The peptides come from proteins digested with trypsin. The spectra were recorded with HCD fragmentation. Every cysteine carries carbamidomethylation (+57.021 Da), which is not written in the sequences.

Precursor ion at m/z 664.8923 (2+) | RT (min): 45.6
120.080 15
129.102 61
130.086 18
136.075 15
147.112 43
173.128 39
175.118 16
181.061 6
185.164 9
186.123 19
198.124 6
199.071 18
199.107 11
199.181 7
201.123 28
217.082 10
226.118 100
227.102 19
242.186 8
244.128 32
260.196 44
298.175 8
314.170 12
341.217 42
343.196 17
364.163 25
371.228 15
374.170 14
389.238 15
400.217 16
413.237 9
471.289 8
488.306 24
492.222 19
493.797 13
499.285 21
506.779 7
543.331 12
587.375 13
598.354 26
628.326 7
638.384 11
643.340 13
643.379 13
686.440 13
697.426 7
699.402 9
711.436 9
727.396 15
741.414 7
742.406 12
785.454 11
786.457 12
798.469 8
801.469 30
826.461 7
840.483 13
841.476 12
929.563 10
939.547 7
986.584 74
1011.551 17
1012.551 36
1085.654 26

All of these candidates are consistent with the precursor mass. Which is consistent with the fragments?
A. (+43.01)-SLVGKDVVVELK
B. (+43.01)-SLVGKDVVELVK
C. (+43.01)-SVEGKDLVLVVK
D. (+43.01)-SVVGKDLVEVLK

Answer A: (+43.01)-SLVGKDVVVELK. Matches (b and y ions) = 18 for A, 16 for B, 1 for C and 6 for D.

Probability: 99%
Peaks accounted for: y1-H2O+ (129.102); y1-NH3+ (130.086); y1+ (147.112); GK internal (186.123); b2-H2O+ (226.118); y2-H2O+ (242.186); b2+ (244.128); y2+ (260.196); DVV internal (314.170); b3+ (343.196); y3-H2O+ (371.228); y3+ (389.238); b4+ (400.217); DVVV internal (413.237); y4+ (488.306); y9++ (493.797); y10++ (543.331); y5+ (587.375); b6+ (643.340); y6+ (686.440); b7+ (742.406); y7+ (801.469); b8+ (841.476); y8+ (929.563); y9+ (986.584); y10+ (1085.654)